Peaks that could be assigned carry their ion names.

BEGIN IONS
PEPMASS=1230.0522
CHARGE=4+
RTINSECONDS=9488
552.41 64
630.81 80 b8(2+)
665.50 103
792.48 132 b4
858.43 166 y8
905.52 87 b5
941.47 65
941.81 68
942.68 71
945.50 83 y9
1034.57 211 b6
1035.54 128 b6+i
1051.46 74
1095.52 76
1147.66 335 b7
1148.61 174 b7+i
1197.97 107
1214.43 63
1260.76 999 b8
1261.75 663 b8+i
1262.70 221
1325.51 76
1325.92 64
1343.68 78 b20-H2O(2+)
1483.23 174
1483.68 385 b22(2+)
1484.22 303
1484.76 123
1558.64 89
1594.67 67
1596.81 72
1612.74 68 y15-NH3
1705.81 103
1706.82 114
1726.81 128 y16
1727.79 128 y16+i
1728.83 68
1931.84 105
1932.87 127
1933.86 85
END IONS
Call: (+304.21)-NEEDIEIIPIQEEEEEETETNFPEPPQDQESSPIENDSSP - tentative, 60%
Neutral mass: 4916.180 Da

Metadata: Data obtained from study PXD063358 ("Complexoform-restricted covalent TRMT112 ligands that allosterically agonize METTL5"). The specimen is from Homo sapiens. Recorded for this sample: strain: Ramos; material: cells; extract: streptavidin enrichment of probe-labelled proteins (protein-directed ABPP); method: TMT multiplex, MS3, Orbitrap; multiplexed conditions: DMSO or competitors FWG-1A, FWG-1B, FWG-2A, FWG-2B (50 µM, 3 h) followed by alkyne probes FWG-3A, FWG-3B, FWG-4A, FWG-4B (10 µM, 1 h); fraction: 02. Protease used: trypsin. Note that fragmentation was by CID. MS2 resolution: low (0.5 m/z tolerance).